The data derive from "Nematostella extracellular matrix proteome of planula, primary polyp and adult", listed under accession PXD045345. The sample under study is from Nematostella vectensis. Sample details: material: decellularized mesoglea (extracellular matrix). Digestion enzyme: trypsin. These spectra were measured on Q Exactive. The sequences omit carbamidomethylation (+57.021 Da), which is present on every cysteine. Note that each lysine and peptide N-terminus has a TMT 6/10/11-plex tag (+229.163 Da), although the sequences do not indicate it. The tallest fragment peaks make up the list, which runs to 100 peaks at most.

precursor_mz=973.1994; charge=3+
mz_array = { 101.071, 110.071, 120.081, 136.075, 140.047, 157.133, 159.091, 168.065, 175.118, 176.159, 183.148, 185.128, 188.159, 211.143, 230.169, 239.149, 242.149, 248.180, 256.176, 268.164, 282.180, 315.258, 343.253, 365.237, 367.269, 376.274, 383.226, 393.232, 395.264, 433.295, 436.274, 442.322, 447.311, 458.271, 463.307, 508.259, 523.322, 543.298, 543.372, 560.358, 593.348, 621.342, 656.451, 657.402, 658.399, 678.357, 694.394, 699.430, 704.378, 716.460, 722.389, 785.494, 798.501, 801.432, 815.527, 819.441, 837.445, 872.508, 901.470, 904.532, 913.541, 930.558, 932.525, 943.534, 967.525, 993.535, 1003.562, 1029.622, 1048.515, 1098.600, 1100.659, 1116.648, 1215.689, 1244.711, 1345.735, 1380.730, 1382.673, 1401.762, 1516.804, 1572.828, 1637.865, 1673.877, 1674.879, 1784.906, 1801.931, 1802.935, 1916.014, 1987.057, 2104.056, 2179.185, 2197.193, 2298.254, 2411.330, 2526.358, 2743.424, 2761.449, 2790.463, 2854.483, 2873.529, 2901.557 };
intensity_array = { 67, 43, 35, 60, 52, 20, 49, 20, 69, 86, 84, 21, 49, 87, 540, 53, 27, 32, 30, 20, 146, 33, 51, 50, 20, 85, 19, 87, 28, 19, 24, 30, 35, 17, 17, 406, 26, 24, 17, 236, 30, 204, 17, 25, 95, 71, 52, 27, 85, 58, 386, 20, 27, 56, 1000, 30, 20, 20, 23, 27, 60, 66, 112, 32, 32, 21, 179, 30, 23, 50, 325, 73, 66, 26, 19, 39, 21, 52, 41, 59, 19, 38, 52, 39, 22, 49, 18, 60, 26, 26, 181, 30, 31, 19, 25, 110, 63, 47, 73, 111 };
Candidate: YDLTPLALQTGNWDAVDVRPSK
Estimated confidence: 99%
Molecular formula: C126[13C]8H211N31[15N]2O39
Error: +0.4 ppm
Explained intensity: 72%
Bonds covered: 20 of 21
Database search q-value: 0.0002
Organism: Nematostella vectensis
Observed mass: 2916.576 Da
Order not fixed by the main ion series: G11-N12
Fragment assignments: 101.071 (immonium Q) | 136.075 (immonium Y) | 157.133 (internal LA-CO) | 159.091 (immonium W) | 183.148 (internal PL-CO) | 185.128 (internal LA) | 211.143 (internal PL) | 230.169 (cleaved tag) | 242.149 (internal LQ) | 256.176 (internal VR) | 282.180 (internal PLA) | 365.237 (a1) | 376.274 (y1) | 383.226 (internal TPLA) | 393.232 (b1) | 395.264 (internal PLAL) | 463.307 (y2) | 508.259 (b2) | 523.322 (internal PLALQ) | 560.358 (y3) | 593.348 (a3) | 621.342 (b3) | 694.394 (a4) | 699.430 (y4-NH3) | 704.378 (b4-H2O) | 716.460 (y4) | 722.389 (b4) | 798.501 (y5-NH3) | 801.432 (b5-H2O) | 815.527 (y5) | 819.441 (b5) | 837.445 (y13^2+) | 901.470 (y14^2+) | 904.532 (a6) | 930.558 (y6) | 932.525 (b6) | 967.525 (precursor-NH3^3+) | 993.535 (y16^2+) | 1003.562 (b7) | 1029.622 (y7) | 1098.600 (y18^2+) | 1100.659 (y8) | 1116.648 (b8) | 1215.689 (y9) | 1244.711 (b9) | 1401.762 (y10) | 1516.804 (b12) | 1572.828 (y12) | 1673.877 (y13) | 1674.879 (y13 isotope) | 1784.906 (y14-NH3) | 1801.931 (y14)